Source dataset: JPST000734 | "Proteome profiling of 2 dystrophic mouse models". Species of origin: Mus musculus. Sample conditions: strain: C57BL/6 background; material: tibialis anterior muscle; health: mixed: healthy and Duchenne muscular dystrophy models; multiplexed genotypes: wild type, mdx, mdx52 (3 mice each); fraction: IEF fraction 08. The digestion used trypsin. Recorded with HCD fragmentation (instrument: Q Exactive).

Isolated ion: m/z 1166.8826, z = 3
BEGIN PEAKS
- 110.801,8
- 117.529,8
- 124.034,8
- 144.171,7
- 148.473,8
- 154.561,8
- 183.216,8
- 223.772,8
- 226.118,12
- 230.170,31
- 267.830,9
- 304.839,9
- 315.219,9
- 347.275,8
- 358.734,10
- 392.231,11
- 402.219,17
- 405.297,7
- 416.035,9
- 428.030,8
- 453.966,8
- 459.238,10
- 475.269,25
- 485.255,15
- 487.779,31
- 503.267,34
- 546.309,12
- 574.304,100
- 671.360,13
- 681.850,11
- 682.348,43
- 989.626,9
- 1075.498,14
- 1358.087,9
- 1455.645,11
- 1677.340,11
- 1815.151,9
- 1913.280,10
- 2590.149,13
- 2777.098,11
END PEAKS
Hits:
1. (+229.16)-DGTAPPPQSPSSPGSGQDEDWSDEESPRK(+229.16) (fairly high, 90%)
Mods: a TMT 6/10/11-plex tag on the N-terminus and a TMT 6/10/11-plex tag on K29 | Elemental formula: C141[13C]8H226N38[15N]2O57 | Calculated monoisotopic mass: 3497.6225 Da | Explained intensity: 53% | Cleavages seen: 8 of 28 | Order not fixed by the main ion series: D1-G2, P6-D20, W21-D23, P27-K29
Fragment matches: y3^2+ 315.219; y4^2+ 358.734; y6^2+ 487.779; y9^2+ 681.850; b2 402.219; b3 503.267; b4 574.304; b5 671.360; b3-H2O 485.255; a3 475.269; a4 546.309; int(PQ) 226.118; intact tag 230.170